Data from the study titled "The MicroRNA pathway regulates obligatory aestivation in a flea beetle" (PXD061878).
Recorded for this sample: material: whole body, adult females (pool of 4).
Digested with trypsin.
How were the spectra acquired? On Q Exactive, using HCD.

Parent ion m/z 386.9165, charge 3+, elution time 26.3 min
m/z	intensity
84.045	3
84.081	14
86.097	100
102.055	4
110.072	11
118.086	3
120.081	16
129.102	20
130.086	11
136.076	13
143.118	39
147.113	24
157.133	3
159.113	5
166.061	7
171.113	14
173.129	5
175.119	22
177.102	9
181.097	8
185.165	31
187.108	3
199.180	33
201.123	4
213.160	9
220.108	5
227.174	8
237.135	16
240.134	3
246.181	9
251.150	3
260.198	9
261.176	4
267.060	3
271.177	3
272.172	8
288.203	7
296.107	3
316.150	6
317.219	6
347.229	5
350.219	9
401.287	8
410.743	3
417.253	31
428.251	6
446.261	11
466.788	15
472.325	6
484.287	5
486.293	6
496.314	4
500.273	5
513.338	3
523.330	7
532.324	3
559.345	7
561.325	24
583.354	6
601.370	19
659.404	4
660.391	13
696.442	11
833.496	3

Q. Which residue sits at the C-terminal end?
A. K, lysine.

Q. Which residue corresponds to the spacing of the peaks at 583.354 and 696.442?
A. Gap of 113.088 observed, consistent with residue mass 113.084 for leucine or isoleucine (L/I).

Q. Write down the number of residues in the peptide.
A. A total of 10 residues.

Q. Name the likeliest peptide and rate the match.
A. LIVHLVHSLK, 0.99

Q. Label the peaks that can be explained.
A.
84.081,imm(K-NH3)
86.097,imm(L/I)
110.072,imm(H)
129.102,y(1)-H2O
130.086,y(1)-NH3
147.113,y(1)
199.180,a(2)
227.174,b(2)
260.198,y(2)
347.229,y(3)
350.219,int IVH
417.253,y(7) 2+
466.788,y(8) 2+
484.287,y(4)
523.330,y(9) 2+
583.354,y(5)
696.442,y(6)
833.496,y(7)
Probably co-isolated: KEELTLEGIK [z=3] - y(3) 317.219, y(4) 446.261, b(4) 500.273, y(5) 559.345, y(6) 660.391